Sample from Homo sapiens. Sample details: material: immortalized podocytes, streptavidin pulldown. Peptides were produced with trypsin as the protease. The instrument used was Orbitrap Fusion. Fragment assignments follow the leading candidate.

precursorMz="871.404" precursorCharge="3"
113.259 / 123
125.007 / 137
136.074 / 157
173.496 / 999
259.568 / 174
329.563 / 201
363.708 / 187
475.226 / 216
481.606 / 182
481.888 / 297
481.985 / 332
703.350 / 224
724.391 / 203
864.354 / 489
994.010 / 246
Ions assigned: 475.23 y4, 703.35 y6 +DL, 864.35 y7 +C[Carboxymethyl], 136.07 imm. Y
Shortlist:
- KEPEAFDWSPVVTYVC[Carboxymethyl]DLEGNR, probability 60%
Neutral mass: 2611.190 Da